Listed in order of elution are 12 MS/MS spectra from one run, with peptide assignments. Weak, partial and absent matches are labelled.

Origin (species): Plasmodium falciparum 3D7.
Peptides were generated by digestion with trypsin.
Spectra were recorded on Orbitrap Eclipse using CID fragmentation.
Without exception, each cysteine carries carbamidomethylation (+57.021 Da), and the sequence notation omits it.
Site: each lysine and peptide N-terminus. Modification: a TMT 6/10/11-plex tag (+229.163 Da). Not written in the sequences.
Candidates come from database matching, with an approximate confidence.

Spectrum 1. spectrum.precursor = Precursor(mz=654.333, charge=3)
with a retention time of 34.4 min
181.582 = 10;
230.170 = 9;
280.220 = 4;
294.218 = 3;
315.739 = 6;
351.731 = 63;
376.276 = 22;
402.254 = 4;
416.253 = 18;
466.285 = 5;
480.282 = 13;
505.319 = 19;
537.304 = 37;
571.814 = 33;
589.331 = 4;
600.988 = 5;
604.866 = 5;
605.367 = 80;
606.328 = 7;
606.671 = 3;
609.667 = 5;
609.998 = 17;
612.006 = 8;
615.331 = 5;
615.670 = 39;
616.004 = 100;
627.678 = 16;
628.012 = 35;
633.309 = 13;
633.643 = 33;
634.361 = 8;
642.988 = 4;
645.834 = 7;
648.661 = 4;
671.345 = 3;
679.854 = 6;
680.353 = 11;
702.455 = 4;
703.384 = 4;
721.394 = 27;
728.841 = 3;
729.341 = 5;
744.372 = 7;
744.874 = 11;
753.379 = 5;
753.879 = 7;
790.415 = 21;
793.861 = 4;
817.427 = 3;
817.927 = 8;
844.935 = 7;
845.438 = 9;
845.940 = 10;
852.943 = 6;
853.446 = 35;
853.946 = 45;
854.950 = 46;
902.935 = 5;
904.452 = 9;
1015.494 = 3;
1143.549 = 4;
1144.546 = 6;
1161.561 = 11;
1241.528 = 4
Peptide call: KDEQNS[Phospho]SEEK 99%
Bonds covered: 9 of 9
Order taken from the database: none
Peak annotations:
230.170,whole tag
294.218,b1++
351.731,b2++
376.276,y1
416.253,b3++
480.282,b4++
505.319,y2
537.304,b5++
571.814,b6-H3PO4++
615.331,b7-H3PO4++
634.361,y3
648.661,p-NH3+++
679.854,b8-H3PO4++
702.455,b2
703.384,y4-H2O
721.394,y4
728.841,b8++
729.341,b8++ isotope
744.372,b9-H3PO4++
744.874,b9-H3PO4++ isotope
790.415,y5-H3PO4
904.452,y6-H3PO4
1161.561,y8-H3PO4
1241.528,y8-H2O

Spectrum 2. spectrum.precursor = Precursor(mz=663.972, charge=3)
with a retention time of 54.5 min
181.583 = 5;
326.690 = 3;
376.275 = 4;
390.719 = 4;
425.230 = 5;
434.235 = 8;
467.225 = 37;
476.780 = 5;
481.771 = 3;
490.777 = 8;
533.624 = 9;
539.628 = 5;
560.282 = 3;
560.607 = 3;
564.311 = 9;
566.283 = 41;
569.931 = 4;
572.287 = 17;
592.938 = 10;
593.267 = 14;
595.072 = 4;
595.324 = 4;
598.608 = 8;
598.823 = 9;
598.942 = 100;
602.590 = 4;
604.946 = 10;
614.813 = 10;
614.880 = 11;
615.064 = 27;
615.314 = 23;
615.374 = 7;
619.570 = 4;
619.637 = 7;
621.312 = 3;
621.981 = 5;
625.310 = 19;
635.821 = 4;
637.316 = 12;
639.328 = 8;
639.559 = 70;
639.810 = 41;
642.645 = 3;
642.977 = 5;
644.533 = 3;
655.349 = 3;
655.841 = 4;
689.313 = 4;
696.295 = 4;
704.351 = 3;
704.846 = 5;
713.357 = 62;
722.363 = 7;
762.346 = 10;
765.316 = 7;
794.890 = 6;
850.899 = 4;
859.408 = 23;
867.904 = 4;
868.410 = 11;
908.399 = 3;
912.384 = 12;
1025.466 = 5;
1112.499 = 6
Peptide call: REHQSIFS[Phospho]NDYER 99%
Bonds covered: 8 of 12
Order taken from the database: R1-H3, N9-D10, Y11-E12
Peak annotations:
326.690,b3++
390.719,b4++
425.230,b5-H2O++
434.235,b5++
467.225,y3
481.771,b6-H2O++
490.777,b6++
564.311,b7++
598.823,b8-H3PO4++
655.841,b9-H3PO4++
689.313,y11-H3PO4++
696.295,y5
713.357,b10-H3PO4++
762.346,b10++
765.316,y6-H3PO4
794.890,b11-H3PO4++
859.408,b12-H3PO4++
908.399,b12++
912.384,y7-H3PO4
1025.466,y8-H3PO4
1112.499,y9-H3PO4

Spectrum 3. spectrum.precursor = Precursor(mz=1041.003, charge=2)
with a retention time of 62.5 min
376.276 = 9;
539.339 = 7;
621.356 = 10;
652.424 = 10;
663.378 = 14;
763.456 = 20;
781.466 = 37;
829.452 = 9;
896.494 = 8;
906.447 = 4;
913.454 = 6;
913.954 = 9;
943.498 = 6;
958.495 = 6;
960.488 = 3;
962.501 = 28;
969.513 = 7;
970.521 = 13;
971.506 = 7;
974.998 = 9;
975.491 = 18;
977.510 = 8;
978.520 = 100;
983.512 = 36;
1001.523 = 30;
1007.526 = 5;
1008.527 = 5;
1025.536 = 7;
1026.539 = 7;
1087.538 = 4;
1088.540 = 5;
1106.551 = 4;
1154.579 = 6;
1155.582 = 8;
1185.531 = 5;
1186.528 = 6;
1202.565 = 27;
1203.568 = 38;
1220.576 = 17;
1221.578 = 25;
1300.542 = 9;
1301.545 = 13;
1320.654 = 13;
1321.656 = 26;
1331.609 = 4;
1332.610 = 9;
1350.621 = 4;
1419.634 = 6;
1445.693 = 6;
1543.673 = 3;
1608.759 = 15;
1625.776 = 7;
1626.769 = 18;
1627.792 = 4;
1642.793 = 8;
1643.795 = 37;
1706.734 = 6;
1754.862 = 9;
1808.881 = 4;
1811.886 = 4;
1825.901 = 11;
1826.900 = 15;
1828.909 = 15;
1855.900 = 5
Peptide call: YNRPS[Phospho]EEDELYK 99%
Bonds covered: 8 of 11
Order taken from the database: Y1-R3, P4-S5
Peak annotations:
376.276,y1
539.339,y2
652.424,y3
663.378,b3
763.456,y4-H2O
781.466,y4
829.452,b5-H3PO4
896.494,y5
958.495,b6-H3PO4
1007.526,y6-H2O
1008.527,y6-H2O isotope
1025.536,y6
1026.539,y6 isotope
1087.538,b7-H3PO4
1088.540,b7-H3PO4 isotope
1154.579,y7
1155.582,y7 isotope
1202.565,b8-H3PO4
1203.568,b8-H3PO4 isotope
1300.542,b8
1301.545,b8 isotope
1320.654,y9-H3PO4
1331.609,b9-H3PO4

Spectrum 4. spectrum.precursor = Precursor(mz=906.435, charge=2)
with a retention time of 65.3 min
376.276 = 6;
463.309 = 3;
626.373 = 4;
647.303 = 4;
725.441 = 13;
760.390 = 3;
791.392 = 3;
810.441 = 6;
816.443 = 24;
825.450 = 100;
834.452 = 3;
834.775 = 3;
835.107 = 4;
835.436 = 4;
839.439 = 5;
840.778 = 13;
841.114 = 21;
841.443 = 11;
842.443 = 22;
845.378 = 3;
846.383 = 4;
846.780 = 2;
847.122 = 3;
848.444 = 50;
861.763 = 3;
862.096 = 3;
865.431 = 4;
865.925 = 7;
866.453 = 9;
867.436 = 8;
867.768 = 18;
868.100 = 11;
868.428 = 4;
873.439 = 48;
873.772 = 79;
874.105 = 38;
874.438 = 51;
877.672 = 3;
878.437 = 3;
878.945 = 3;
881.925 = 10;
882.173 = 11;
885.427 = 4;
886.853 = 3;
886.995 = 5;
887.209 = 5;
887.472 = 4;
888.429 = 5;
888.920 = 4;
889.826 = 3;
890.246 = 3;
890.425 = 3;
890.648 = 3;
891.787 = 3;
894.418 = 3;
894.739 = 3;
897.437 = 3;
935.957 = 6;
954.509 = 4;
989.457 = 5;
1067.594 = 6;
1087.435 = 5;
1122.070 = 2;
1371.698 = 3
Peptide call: NM[Oxidation]SS[Phospho]LNDVYSK 65% or NM[Oxidation]S[Phospho]SLNDVYSK 35%
Same sequence; the site is what is uncertain.
Peak annotations, taking the likeliest candidate:
376.276,y1
463.309,y2
626.373,y3
647.303,b4-H3PO4
725.441,y4
760.390,b5-H3PO4
874.438,b6-H3PO4
897.437,p-H2O++
954.509,y6
989.457,b7-H3PO4
1067.594,y7
1087.435,b7

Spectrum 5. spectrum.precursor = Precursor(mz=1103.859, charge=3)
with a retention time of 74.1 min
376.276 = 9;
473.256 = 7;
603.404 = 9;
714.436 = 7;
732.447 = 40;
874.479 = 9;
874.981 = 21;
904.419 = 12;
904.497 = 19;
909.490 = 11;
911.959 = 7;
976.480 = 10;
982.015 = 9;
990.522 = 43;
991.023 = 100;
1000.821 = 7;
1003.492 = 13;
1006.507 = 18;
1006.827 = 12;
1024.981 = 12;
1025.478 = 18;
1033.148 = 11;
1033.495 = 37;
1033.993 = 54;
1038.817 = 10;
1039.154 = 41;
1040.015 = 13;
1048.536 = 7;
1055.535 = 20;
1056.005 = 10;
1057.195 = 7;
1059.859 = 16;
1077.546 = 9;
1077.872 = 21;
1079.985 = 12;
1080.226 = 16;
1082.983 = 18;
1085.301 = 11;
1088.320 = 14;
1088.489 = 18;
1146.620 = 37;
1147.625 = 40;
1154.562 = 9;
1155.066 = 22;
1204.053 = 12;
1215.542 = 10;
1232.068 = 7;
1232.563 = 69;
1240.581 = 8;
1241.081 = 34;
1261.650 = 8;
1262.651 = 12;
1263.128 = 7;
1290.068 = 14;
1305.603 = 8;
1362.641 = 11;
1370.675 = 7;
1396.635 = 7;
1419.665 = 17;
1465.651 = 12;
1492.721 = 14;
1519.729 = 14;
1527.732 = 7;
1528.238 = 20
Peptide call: NENTSEVNDYS[Phospho]KEDIEGDENLK 99%
Bonds covered: 11 of 21
Order taken from the database: N1-E2, N3-E6, N8-D9, Y10-S11, K12-E13, I15-E16, G17-D18, N20-L21
Peak annotations:
376.276,y1
473.256,b2
603.404,y3
714.436,y4-H2O
732.447,y4
874.479,y11++
904.419,b6
904.497,y6
990.522,y13-H3PO4++
1003.492,b7
1033.495,b14-H3PO4++
1033.993,b14-H3PO4++ isotope
1146.620,y8
1147.625,y8 isotope
1154.562,b16-H3PO4++
1155.066,b16-H3PO4++ isotope
1215.542,b9-NH3
1232.563,b9
1240.581,b18-H3PO4++
1261.650,y9
1262.651,y9 isotope

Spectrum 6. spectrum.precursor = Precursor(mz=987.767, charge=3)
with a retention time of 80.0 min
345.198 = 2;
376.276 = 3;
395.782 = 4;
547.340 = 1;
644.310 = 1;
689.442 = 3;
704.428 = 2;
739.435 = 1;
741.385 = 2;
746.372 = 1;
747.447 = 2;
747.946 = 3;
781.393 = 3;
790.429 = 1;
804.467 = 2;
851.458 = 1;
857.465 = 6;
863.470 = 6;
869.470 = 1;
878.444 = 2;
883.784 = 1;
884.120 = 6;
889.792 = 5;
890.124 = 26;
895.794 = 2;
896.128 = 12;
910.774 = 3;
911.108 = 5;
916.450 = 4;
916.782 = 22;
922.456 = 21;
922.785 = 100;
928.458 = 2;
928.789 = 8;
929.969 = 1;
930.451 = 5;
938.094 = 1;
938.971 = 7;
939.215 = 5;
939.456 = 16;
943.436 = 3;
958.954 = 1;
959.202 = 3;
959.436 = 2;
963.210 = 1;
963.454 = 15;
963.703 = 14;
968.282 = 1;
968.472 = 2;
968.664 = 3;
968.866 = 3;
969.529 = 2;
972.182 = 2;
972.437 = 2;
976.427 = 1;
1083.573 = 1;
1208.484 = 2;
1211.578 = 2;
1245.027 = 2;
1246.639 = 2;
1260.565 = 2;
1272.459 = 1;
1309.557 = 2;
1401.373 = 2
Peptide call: NANVNNLNYS[Phospho]YAS[Phospho]NNENEGNK 80% or NANVNNLNYSY[Phospho]AS[Phospho]NNENEGNK 5%
Same sequence; the site is what is uncertain.
Peak annotations, taking the likeliest candidate:
376.276,y1
547.340,y3
644.310,y10-H3PO4++
790.429,y5
969.529,b7
1083.573,b8
1208.484,y18-NH3++
1246.639,b9
1260.565,y20-H3PO4++
1309.557,y20++

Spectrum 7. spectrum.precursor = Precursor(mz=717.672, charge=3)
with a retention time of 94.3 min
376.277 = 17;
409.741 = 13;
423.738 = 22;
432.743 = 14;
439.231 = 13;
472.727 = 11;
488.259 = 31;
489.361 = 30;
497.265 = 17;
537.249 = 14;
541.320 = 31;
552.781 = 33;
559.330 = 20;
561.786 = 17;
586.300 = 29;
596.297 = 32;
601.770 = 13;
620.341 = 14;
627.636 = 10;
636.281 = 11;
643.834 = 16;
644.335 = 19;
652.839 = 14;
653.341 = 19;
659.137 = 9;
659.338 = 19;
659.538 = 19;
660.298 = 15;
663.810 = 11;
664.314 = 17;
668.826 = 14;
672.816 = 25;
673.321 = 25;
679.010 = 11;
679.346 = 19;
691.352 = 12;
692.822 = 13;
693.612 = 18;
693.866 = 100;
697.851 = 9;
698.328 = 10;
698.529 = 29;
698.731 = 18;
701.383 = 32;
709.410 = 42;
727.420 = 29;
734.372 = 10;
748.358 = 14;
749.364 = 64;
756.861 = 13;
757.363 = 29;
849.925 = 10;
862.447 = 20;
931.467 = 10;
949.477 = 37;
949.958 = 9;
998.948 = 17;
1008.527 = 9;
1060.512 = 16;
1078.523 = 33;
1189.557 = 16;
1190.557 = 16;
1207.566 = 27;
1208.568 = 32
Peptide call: LS[Phospho]EPAHEESIYFTYR 99%
Bonds covered: 9 of 14
Order taken from the database: L1-E3, P4-A5, T13-R15
Peak annotations:
423.738,b6-H3PO4++
439.231,y3
472.727,b6++
488.259,b7-H3PO4++
537.249,b7++
541.320,b3-H3PO4
552.781,b8-H3PO4++
586.300,y4
596.297,b9-H3PO4++
601.770,b8++
636.281,b9-H2O++
652.839,b10-H3PO4++
653.341,b10-H3PO4++ isotope
663.810,y10-H2O++
664.314,y10-H2O++ isotope
672.816,y10++
673.321,y10++ isotope
692.822,b10-H2O++
709.410,b5-H3PO4
734.372,b11-H3PO4++
749.364,y5
756.861,y12++
862.447,y6
931.467,y7-H2O
949.477,y7
1060.512,y8-H2O
1078.523,y8
1189.557,y9-H2O
1190.557,y9-H2O isotope
1207.566,y9
1208.568,y9 isotope

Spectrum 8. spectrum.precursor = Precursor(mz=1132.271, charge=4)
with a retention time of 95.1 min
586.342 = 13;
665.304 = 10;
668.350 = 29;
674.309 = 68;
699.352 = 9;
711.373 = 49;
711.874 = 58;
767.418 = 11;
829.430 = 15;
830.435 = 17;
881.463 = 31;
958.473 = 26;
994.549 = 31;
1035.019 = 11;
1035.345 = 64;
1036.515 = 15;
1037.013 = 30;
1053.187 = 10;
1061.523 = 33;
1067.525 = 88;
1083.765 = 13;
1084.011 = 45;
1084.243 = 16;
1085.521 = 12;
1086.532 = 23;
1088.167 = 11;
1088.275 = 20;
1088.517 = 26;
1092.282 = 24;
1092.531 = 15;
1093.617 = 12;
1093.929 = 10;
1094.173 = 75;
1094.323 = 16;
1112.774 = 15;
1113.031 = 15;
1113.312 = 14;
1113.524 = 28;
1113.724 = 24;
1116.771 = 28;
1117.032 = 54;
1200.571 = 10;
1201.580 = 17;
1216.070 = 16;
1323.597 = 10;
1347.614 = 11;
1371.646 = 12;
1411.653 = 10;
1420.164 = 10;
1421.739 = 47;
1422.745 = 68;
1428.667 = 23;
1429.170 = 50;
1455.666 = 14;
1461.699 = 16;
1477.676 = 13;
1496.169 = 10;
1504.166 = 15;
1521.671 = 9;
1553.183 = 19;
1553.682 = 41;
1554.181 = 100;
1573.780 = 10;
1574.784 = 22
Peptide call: NIENEEQNM[Oxidation]LINS[Phospho]EIENDGNHNEVPCAVINVHENIR 90%
Bonds covered: 14 of 35
Order taken from the database: N1-E3, N4-E5, N12-D18, G19-V24, P25-A27, H32-R36
Peak annotations:
586.342,b3
668.350,y5
711.373,y12++
711.874,y12++ isotope
767.418,y6
829.430,b5
881.463,y7
958.473,b6
994.549,y8
1036.515,y18++
1037.013,y18++ isotope
1085.521,y19-NH3++
1086.532,b7
1093.617,y9
1200.571,b8
1347.614,b9
1421.739,y12
1422.745,y12 isotope
1553.183,b24++
1553.682,b24++ isotope
1554.181,b24++ 2nd isotope
1573.780,b11

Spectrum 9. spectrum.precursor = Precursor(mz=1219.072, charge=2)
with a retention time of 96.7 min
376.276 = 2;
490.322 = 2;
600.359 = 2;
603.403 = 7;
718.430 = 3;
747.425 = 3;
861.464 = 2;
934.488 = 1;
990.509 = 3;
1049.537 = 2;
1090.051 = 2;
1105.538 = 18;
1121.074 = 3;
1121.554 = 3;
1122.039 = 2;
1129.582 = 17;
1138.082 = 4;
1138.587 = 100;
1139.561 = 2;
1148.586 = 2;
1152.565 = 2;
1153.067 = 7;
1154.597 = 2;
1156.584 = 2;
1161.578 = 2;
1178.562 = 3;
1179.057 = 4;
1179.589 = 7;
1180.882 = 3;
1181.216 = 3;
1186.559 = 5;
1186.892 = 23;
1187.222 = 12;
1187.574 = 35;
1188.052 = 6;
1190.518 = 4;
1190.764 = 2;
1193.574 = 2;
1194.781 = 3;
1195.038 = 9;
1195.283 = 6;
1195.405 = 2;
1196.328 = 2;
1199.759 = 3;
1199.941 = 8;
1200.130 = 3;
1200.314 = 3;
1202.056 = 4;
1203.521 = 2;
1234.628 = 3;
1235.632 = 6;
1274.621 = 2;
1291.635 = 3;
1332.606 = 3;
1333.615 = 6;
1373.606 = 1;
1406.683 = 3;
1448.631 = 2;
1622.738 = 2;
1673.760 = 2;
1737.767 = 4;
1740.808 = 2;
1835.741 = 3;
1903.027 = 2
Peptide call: GAELFNEDSVNM[Oxidation]S[Phospho]DINK 85%
Bonds covered: 10 of 16
Order taken from the database: G1-L4, S9-V10, N11-S13
Peak annotations:
376.276,y1
490.322,y2
600.359,b4
603.403,y3
718.430,y4
747.425,b5
861.464,b6
934.488,y6-H3PO4
990.509,b7
1105.538,b8
1234.628,y9-H3PO4
1274.621,b10-NH3
1291.635,b10
1332.606,y9

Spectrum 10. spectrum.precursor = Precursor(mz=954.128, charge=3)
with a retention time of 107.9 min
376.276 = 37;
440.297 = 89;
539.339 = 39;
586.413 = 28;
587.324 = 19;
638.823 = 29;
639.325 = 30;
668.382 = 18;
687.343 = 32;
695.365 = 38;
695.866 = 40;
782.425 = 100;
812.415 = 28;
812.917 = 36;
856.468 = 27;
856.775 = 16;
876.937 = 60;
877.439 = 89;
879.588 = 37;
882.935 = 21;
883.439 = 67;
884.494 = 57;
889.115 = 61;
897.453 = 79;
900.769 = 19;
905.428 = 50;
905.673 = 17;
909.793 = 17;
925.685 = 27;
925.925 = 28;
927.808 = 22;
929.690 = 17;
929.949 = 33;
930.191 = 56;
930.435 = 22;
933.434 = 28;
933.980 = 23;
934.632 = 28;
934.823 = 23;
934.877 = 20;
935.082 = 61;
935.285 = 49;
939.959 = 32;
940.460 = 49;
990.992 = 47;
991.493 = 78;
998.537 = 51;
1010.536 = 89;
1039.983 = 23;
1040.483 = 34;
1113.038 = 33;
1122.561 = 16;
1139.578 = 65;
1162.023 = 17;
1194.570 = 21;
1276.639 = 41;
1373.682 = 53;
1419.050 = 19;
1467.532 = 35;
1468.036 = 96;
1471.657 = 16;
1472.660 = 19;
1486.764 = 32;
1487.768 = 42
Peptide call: DIET[Phospho]LTNPYDIHEIDNEYK 65% or DIETLT[Phospho]NPYDIHEIDNEYK 35%
Same sequence; the site is what is uncertain.
Peak annotations, taking the likeliest candidate:
376.276,y1
539.339,y2
587.324,b3
638.823,y8++
639.325,y8++ isotope
668.382,y3
695.365,y9++
695.866,y9++ isotope
782.425,y4
812.415,b12-H3PO4++
812.917,b12-H3PO4++ isotope
876.937,b13-H3PO4++
877.439,b13-H3PO4++ isotope
882.935,y12++
884.494,b6-H3PO4
897.453,y5
925.925,b13++
939.959,y13++
940.460,y13++ isotope
990.992,b15-H3PO4++
991.493,b15-H3PO4++ isotope
998.537,b7-H3PO4
1010.536,y6
1039.983,b15++
1040.483,b15++ isotope
1122.561,y7-NH3
1139.578,y7
1276.639,y8
1373.682,b10-H3PO4
1471.657,b10
1472.660,b10 isotope
1486.764,b11-H3PO4
1487.768,b11-H3PO4 isotope

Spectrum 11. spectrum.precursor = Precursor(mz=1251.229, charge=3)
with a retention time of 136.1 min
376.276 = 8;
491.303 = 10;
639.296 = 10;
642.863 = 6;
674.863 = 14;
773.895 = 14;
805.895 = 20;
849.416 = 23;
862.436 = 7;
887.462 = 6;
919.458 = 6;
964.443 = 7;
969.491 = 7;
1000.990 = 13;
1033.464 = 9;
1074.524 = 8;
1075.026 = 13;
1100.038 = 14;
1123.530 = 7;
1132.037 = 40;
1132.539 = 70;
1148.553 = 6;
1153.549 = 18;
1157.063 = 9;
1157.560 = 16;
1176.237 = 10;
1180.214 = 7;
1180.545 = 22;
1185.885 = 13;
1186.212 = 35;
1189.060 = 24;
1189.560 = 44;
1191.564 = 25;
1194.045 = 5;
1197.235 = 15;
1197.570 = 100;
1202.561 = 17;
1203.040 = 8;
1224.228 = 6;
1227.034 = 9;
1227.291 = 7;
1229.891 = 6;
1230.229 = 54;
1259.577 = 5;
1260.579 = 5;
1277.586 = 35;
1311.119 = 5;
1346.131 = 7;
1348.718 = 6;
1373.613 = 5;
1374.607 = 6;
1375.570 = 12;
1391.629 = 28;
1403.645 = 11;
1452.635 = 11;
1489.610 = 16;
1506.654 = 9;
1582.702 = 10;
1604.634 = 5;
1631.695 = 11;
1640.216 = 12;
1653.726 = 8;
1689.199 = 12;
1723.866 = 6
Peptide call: IKEEQM[Oxidation]DM[Oxidation]DINYFDNPFS[Phospho]DNEDDK 99%
Bonds covered: 13 of 23
Order taken from the database: I1-D7, M8-D9, P16-F17, N20-D22
Peak annotations:
376.276,y1
491.303,y2
639.296,y9-H3PO4++
674.863,b7++
805.895,b9++
849.416,y5
862.436,b10++
919.458,b11++
964.443,y6
1000.990,b12++
1033.464,y7-H3PO4
1074.524,b13++
1075.026,b13++ isotope
1123.530,b14-NH3++
1132.037,b14++
1132.539,b14++ isotope
1189.060,b15++
1189.560,b15++ isotope
1229.891,p-CH4SO+++
1277.586,y9-H3PO4
1311.119,b17++
1348.718,b7
1375.570,y9
1391.629,y10-H3PO4
1489.610,y10
1506.654,y11-H3PO4
1604.634,y11
1653.726,y12-H3PO4
1723.866,b10

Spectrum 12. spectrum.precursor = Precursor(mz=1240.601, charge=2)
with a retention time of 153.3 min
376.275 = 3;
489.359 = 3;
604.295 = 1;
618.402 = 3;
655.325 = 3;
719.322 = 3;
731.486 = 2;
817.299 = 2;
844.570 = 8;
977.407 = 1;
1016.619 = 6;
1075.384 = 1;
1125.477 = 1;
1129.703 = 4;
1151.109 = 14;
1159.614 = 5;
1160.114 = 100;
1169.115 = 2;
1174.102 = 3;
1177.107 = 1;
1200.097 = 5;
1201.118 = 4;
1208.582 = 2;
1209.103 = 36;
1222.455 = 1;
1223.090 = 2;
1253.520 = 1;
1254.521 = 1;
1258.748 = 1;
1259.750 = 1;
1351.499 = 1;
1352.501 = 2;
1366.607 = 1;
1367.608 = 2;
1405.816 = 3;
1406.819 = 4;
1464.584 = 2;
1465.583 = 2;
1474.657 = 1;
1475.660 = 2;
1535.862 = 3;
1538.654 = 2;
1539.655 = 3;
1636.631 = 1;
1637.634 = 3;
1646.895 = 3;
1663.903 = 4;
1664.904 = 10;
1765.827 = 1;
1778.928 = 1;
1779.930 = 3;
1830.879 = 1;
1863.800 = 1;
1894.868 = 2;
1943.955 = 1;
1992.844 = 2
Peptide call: M[Oxidation]TGS[Phospho]DEEFEIGDILEIK 70% or M[Oxidation]T[Phospho]GSDEEFEIGDILEIK 30%
Same sequence; the site is what is uncertain.
Peak annotations, taking the likeliest candidate:
376.275,y1
489.359,y2
604.295,b4-H3PO4
618.402,y3
719.322,b5-H3PO4
731.486,y4
817.299,b5
844.570,y5
977.407,b7-H3PO4
1016.619,y7
1075.384,b7
1129.703,y8
1222.455,b8
1253.520,b9-H3PO4
1254.521,b9-H3PO4 isotope
1258.748,y9
1259.750,y9 isotope
1351.499,b9
1352.501,b9 isotope
1366.607,b10-H3PO4
1367.608,b10-H3PO4 isotope
1405.816,y10
1406.819,y10 isotope
1464.584,b10
1465.583,b10 isotope
1538.654,b12-H3PO4
1539.655,b12-H3PO4 isotope
1636.631,b12
1637.634,b12 isotope
1663.903,y12
1778.928,y13